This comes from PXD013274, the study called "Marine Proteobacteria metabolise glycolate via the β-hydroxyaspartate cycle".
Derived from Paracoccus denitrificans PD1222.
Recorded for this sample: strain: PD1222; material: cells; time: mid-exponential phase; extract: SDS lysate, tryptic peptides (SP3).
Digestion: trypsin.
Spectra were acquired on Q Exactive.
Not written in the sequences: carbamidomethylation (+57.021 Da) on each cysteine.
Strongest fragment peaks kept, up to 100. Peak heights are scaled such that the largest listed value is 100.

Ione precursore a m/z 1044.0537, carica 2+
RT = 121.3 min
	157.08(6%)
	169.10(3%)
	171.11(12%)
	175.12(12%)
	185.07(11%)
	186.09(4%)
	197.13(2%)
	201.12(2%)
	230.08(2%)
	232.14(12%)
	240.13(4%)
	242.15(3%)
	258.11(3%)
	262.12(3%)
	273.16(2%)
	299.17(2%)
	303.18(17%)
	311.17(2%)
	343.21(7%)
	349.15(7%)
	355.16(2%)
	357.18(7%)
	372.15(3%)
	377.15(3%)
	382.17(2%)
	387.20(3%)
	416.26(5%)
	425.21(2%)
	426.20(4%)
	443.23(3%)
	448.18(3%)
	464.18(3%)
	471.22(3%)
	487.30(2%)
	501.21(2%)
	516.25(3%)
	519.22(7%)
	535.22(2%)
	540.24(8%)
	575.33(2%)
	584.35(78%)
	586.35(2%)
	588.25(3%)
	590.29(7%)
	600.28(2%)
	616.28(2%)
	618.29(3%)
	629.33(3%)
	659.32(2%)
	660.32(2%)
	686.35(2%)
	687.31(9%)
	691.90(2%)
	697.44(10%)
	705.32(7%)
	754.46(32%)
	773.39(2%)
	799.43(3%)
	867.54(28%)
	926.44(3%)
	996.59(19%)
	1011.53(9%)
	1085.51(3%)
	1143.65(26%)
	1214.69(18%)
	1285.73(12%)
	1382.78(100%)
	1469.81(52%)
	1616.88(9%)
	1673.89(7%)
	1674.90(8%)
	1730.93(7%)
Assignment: VAADGGFSPAAFELGLPALAGR
Certainty: 99%
Chemical formula: C95H147N25O28
Theoretical neutral mass: 2086.0847 Da
Precursor error: +3.9 ppm
Intensity explained: 83%
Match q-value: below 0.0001
Organism: Paracoccus denitrificans
What each peak is:
- y14, 1382.78
- y6, 584.35
- y15, 1469.81
- y8, 754.46
- y9, 867.54
- y11, 1143.65
- y10, 996.59
- y12, 1214.69
- y3, 303.18
- b2, 171.11
- y2, 232.14
- y1, 175.12
- y13, 1285.73
- y7, 697.44
- y16, 1616.88
- b8-H2O, 687.31
- y17 13C, 1674.90
- b4, 357.18
- b8, 705.32
- int GGFS, 349.15
- y17, 1673.89
- a7, 590.29
- y18, 1730.93
- y4, 416.26
- int PAA, 240.13
- b6, 471.22
- b3, 242.15
- int GGF, 262.12
- int PAAF, 387.20
- int PAAFE, 516.25
- int PAAFEL, 629.33
- int PA, 169.10
- int DGGF, 377.15
- b11-H2O, 926.44
- int AAD, 258.11
- a6, 443.23
- b7, 618.29
- y14²⁺, 691.90
- y5, 487.30
- int DGG, 230.08
- b7-H2O, 600.28